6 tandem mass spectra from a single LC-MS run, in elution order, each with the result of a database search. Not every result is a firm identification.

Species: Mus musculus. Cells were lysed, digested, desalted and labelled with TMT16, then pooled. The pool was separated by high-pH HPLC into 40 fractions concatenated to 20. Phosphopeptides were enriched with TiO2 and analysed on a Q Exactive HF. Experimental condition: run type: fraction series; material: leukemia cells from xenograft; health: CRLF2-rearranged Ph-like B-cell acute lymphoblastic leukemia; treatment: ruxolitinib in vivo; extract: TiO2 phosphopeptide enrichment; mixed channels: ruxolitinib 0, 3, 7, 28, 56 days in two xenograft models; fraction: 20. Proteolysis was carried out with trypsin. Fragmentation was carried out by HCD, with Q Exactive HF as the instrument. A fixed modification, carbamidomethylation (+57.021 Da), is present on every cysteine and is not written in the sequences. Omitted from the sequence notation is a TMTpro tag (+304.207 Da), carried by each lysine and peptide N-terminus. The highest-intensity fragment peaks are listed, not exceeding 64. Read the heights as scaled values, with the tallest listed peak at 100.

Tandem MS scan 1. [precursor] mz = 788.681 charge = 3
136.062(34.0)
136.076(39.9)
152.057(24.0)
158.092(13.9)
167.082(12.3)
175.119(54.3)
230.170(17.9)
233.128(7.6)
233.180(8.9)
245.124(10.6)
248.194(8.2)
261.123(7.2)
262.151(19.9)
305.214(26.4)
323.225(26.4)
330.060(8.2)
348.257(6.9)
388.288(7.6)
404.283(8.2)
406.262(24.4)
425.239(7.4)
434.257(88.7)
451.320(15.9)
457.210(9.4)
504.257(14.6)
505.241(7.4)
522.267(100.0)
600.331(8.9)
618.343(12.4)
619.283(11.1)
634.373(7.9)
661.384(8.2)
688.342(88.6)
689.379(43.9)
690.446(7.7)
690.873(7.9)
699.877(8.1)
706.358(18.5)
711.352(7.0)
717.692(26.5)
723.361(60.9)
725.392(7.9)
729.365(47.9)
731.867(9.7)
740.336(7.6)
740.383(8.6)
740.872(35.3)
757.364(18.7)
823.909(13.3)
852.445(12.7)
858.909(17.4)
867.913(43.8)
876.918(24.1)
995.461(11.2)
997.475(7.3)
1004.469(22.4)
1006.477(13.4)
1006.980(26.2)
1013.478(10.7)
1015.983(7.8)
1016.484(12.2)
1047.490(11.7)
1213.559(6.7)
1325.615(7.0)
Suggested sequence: EPSAYQSSTRS(ph)PS(ph)PYSR (confidence 0.98)
Fragment ions:
136.076: Y immonium
158.092: y1-NH3
175.119: y1
233.128: int. PY-CO
245.124: y2-NH3
261.123: int. PY
262.151: y2
305.214: cleaved tag
406.262: a1
434.257: b1
504.257: y4-H2O
505.241: y4-NH3
522.267: y4
600.331: b3-H2O
618.343: b3
661.384: a4
688.342: y6-H3PO4
689.379: b4
706.358: b10^2
740.872: b11-H3PO4^2
852.445: b5

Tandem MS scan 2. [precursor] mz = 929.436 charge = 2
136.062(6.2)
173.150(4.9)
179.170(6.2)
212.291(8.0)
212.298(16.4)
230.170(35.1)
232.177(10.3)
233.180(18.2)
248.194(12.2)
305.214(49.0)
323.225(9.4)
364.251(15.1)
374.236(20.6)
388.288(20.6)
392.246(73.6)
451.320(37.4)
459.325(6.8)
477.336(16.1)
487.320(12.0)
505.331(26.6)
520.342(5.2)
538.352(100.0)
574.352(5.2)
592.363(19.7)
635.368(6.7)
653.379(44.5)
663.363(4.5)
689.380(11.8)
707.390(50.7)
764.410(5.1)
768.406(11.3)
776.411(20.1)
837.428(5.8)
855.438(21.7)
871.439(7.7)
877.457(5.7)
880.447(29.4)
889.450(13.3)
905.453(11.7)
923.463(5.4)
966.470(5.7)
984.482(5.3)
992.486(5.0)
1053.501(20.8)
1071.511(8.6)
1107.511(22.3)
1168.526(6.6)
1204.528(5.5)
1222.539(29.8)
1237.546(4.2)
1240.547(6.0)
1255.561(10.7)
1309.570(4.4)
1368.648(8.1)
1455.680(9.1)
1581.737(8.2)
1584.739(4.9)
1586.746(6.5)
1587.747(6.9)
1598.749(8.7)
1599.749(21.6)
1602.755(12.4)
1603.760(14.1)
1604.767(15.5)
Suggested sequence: SLSDS(ph)ESDDSK (confidence 0.95) or SLSDSES(ph)DDSK (confidence 0.05)
Fragment ions for the first candidate:
305.214: cleaved tag
364.251: a1
392.246: b1
451.320: y1
477.336: a2
487.320: b2-H2O
505.331: b2
520.342: y2-H2O
538.352: y2
574.352: b3-H2O
592.363: b3
635.368: y3-H2O
653.379: y3
689.380: b4-H2O
707.390: b4
768.406: y4
776.411: b5-H3PO4
837.428: y5-H2O
855.438: y5
880.447: prec-H3PO4^2
905.453: b6-H3PO4
966.470: y6-H2O
984.482: y6
992.486: b7-H3PO4
1053.501: y7-H3PO4
1107.511: b8-H3PO4
1168.526: y8-H3PO4
1222.539: b9-H3PO4
1255.561: y9-H3PO4
1309.570: b10-H3PO4
1368.648: y10-H3PO4

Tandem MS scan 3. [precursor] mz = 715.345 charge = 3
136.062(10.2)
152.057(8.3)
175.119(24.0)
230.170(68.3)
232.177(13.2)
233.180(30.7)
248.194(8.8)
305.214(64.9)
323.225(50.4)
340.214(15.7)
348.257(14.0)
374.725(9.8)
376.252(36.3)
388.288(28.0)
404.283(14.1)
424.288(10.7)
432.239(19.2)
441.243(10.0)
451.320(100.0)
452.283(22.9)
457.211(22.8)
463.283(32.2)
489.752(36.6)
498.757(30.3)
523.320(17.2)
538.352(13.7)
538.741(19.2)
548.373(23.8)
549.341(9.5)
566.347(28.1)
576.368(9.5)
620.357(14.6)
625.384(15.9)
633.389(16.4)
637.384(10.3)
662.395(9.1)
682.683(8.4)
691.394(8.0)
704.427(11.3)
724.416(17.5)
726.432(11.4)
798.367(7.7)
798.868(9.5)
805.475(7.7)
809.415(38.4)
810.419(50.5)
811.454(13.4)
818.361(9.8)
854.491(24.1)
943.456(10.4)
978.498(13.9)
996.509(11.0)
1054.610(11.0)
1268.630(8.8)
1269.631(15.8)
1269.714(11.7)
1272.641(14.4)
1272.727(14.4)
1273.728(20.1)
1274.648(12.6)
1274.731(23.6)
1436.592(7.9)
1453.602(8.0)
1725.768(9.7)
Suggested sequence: FARS(ph)DDEQSSADK (confidence 0.99)
Fragment ions:
305.214: cleaved tag
340.214: b3^2
374.725: b4-H3PO4^2
424.288: a1
432.239: b5-H3PO4^2
451.320: y1
452.283: b1
489.752: b6-H3PO4^2
523.320: b2
538.741: b6^2
566.347: y2
620.357: y3-NH3
637.384: y3
662.395: b3-NH3
682.683: prec-H3PO4^3
724.416: y4
798.367: b12-H3PO4^2
798.868: b12-H3PO4^2+i
811.454: y5
978.498: b6-H3PO4

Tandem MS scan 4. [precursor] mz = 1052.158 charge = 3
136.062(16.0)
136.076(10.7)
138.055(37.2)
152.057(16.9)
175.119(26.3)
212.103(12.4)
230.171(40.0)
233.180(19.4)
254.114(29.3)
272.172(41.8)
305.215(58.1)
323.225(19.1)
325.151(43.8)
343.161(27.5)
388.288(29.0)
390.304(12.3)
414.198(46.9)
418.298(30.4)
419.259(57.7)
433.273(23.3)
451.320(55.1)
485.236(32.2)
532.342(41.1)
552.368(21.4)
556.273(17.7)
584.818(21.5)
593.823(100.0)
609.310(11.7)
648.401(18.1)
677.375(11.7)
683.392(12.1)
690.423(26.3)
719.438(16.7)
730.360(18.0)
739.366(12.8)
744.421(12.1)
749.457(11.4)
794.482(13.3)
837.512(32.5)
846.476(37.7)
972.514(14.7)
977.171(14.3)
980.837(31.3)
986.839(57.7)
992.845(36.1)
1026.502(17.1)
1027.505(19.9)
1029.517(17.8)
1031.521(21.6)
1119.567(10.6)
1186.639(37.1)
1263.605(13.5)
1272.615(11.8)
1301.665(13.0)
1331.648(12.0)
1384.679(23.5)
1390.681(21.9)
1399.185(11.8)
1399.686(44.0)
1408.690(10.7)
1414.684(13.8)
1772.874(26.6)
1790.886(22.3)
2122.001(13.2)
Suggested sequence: QTRSS(ph)GSET(ph)EQVVDFSDRETK (confidence 0.35) or QTRS(ph)SGSET(ph)EQVVDFSDRETK (confidence 0.15) or QTRSSGS(ph)ET(ph)EQVVDFSDRETK (confidence 0.15) or QTRSS(ph)GS(ph)ETEQVVDFSDRETK (confidence 0.15)
Fragment ions for the first candidate:
305.215: cleaved tag
419.259: y4^2
433.273: b1
451.320: y1
552.368: y2
584.818: y7-H2O^2
593.823: y7^2
690.423: b3
837.512: y4
846.476: b5-H3PO4
1119.567: b8-H3PO4
1186.639: y7
1301.665: y8

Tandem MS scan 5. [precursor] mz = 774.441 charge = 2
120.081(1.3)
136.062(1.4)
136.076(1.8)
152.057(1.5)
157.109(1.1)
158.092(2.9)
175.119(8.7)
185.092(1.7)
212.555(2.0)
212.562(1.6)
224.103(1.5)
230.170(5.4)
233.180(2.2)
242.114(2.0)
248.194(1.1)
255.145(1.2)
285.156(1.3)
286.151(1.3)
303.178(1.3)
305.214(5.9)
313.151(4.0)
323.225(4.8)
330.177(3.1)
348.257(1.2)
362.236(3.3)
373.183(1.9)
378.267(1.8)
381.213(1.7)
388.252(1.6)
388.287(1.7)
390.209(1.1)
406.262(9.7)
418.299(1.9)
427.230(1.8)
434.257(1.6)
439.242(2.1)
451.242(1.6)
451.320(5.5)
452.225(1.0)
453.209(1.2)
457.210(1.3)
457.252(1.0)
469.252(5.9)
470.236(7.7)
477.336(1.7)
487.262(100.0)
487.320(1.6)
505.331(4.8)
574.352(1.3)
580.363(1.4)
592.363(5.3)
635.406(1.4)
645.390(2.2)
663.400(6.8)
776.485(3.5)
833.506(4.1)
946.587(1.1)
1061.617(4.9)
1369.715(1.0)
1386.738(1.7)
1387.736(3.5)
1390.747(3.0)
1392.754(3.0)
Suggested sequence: TVSALGLDPSGAR (confidence 0.99)
Fragment ions:
157.109: y1-H2O
158.092: y1-NH3
175.119: y1
185.092: int. PS
224.103: int. PSG-H2O
242.114: int. PSG
286.151: y3-NH3
303.178: y3
305.214: cleaved tag
313.151: int. PSGA
373.183: y4-NH3
378.267: a1
390.209: y4
406.262: b1
469.252: y5-H2O
470.236: y5-NH3
477.336: a2
487.262: y5
487.320: b2-H2O
505.331: b2
574.352: b3-H2O
592.363: b3
635.406: a4
645.390: b4-H2O
663.400: b4
776.485: b5
833.506: b6
946.587: b7
1061.617: b8

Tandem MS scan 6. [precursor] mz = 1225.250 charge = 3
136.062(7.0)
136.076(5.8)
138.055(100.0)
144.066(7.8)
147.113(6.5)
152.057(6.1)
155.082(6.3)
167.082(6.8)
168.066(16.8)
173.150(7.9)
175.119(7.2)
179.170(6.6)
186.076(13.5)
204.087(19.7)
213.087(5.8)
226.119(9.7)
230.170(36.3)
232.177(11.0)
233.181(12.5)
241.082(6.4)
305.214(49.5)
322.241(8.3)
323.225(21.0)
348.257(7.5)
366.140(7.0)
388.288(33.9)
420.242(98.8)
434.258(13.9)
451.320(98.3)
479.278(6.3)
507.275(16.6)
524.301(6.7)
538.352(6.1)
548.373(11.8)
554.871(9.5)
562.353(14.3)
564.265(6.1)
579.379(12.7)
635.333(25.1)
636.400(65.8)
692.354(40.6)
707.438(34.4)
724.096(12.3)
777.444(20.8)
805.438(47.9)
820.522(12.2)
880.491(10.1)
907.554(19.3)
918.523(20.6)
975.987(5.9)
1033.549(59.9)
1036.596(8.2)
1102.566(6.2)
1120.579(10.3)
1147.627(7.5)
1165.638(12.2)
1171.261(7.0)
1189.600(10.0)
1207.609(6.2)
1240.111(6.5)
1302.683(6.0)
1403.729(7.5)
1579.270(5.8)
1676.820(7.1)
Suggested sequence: DSQGLLDSSLM(ox)ASGTASRS(ph)EDEESLAGQK (confidence 0.35) or DSQGLLDSSLM(ox)ASGTAS(ph)RSEDEESLAGQK (confidence 0.35) or DSQGLLDSSLM(ox)ASGT(ph)ASRSEDEESLAGQK (confidence 0.20) or DSQGLLDSSLM(ox)AS(ph)GTASRSEDEESLAGQK (confidence 0.05)
Fragment ions for the first candidate:
305.214: cleaved tag
420.242: b1
451.320: y1
479.278: a2
507.275: b2
562.353: y2-NH3
579.379: y2
635.333: b3
636.400: y3
692.354: b4
707.438: y4
777.444: a5
805.438: b5
820.522: y5
907.554: y6
918.523: b6
975.987: y16-H3PO4^2
1033.549: b7
1036.596: y7
1102.566: b8-H2O
1120.579: b8
1147.627: y8-H2O
1165.638: y8
1189.600: b9-H2O
1207.609: b9
1302.683: b10-H2O
1403.729: b11-CH4SO